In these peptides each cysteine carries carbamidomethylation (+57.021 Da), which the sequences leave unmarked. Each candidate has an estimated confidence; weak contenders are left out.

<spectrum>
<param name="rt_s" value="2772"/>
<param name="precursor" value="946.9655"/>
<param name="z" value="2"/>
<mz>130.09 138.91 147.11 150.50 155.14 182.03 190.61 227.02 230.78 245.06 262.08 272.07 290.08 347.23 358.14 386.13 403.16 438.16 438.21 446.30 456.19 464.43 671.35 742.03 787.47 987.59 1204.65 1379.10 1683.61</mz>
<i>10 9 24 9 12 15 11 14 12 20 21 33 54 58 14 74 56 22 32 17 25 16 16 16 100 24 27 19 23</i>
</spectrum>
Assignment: Q(+0.98)CIASETDSLPMIVSIK
Confidence: strong, 90%
Alternative assignments: none found
Molecular formula: C80H137N19O29S2; Calculated mass: 1891.9271 Da; Precursor error: -5.6 ppm; Bonds covered: 7 of 16; Protein: Left-right determination factor 1 (LEFTY1, O75610); Position in protein: 315-331; Taxon: Homo sapiens; Measured neutral mass: 1891.916 Da
Fragment annotation:
130.09  y1-NH3
147.11  y1
262.08  a2
272.07  b2-H2O
290.08  b2
347.23  y3
386.13  b3-NH3
403.16  b3
446.30  y4
456.19  b4-H2O
787.47  y7
987.59  y9

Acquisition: Organism(s): Homo sapiens. Protease for the digest: trypsin. MS2 fragmentation method: HCD.